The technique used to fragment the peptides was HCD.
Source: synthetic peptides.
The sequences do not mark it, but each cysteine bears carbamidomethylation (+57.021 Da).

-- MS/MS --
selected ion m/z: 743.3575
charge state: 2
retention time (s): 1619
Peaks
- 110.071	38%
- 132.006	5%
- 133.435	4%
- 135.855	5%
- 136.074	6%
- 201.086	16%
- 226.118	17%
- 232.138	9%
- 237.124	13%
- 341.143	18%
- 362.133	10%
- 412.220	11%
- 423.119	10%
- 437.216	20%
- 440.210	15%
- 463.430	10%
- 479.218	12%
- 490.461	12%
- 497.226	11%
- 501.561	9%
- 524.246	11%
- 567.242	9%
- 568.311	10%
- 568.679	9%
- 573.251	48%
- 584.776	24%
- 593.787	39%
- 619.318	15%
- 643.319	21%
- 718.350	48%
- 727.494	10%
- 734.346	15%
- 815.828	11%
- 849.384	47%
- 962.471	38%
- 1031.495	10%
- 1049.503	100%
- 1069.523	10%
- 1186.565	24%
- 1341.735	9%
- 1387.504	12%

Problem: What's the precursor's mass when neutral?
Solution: By the relation M = (m/z − 1.00728) × 2, M is 1484.700 Da.

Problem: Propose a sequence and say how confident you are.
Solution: AEVHSLMGGGVSEGR
Conf.: near certain, 99%
Not ruled out: none close

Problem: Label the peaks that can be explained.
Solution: 232.138 is y2, 718.350 is y8, 849.384 is y9, 962.471 is y10, 1049.503 is y11, 1186.565 is y12, 593.787 is y12^2+, 643.319 is y13^2+, 201.086 is b2, 437.216 is b4, 524.246 is b5, 1031.495 is y11-H2O, 584.776 is y12-H2O^2+, 619.318 is b6-H2O, 734.346 is p-H2O^2+, 110.071 is immonium H

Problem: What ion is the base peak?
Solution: For m/z 1049.503, the assignment is y11: the last 11 residues (SLMGGGVSEGR), charge 1+.

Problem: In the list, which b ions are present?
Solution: b2, b4 and b5.

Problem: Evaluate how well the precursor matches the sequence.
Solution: Calc. m/z 743.3594, error -2.5 ppm.